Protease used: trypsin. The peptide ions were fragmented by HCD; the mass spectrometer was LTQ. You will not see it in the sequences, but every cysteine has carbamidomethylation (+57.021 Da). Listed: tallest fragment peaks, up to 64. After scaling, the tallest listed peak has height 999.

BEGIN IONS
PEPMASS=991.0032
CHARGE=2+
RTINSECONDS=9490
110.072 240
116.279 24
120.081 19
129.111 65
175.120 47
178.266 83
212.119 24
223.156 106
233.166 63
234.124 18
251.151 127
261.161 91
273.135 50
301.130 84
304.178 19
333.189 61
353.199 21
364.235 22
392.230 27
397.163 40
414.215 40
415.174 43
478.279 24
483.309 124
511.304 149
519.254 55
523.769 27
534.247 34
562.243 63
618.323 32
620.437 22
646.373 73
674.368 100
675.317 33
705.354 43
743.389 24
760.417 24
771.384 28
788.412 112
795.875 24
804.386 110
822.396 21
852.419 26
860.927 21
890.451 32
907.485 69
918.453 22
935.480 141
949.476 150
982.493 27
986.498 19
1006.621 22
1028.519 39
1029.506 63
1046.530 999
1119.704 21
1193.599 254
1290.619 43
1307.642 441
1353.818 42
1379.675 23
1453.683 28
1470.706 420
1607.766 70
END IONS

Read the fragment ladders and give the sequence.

The precursor has m/z 991.0032 and charge 2+, which gives a neutral mass of 1979.992 Da.

y series, reading in from the C-terminus, initial value water plus a proton (19.018):
y1 175.120: +156.102 = R
y3 333.189: +158.069 = a mass that would fit A + S, or G + T
y ion 519.254: +186.065 = a mass that would fit W, or A + D, or E + G
y ion 618.323: +99.069 = V
y ion 705.354: +87.031 = S
y ion 852.419: +147.065 = F
y ion 949.476: +97.057 = P
y ion 1046.530: +97.054 = P
y ion 1193.599: +147.069 = F
y ion 1307.642: +114.043 = N
y ion 1470.706: +163.064 = Y
y ion 1607.766: +137.060 = H
Taking the last y ion from MH+ leaves 373.23 = a gap, left open

Beginning at a proton (1.007), read the b ions from the N-terminus:
b2 261.161: +260.154 = a mass that would fit F + L/I
b4 511.304: +250.143 = a mass that would fit H + L/I
b5 674.368: +163.064 = Y
b6 788.412: +114.044 = N
b7 935.480: +147.068 = F

Between the cleavages of b 261.161 and y 1607.766, by the precursor mass: 113.08 = L/I

That gives [260.154]LHYNFPPFSV[186.065][158.069]R; these steps do not settle the rest. L stands for leucine or isoleucine, which have the same mass.

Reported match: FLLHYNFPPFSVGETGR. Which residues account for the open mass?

260.154: FL, 260.152 by calculation
186.065: GE, 186.064 by calculation
158.069: TG, 158.069 by calculation
Total: 1979.989 Da calculated, 1979.992 Da from the precursor.

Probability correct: 99%
Assigned peaks:
- 110.07: H immonium
- 120.08: F immonium
- 175.12: y1
- 223.16: LH-CO internal
- 233.17: a2
- 251.15: LH internal
- 261.16: b2
- 273.14: HY-CO internal
- 301.13: HY internal
- 333.19: y3
- 364.24: LLH internal
- 414.22: LHY internal
- 415.17: HYN internal
- 483.31: a4
- 511.30: b4
- 519.25: y5
- 523.77: y10++
- 562.24: HYNF internal
- 618.32: y6
- 646.37: a5
- 674.37: b5
- 705.35: y7
- 760.42: a6
- 771.38: b6-NH3
- 788.41: b6
- 795.88: y14-NH3++
- 804.39: y14++
- 852.42: y8
- 860.93: y15++
- 907.49: a7
- 918.45: b7-NH3
- 935.48: b7
- 949.48: y9
- 982.49: precursor-NH3++
- 1028.52: y10-H2O
- 1029.51: y10-NH3
- 1046.53: y10
- 1193.60: y11
- 1290.62: y12-NH3
- 1307.64: y12
- 1453.68: y13-NH3
- 1470.71: y13
- 1607.77: y14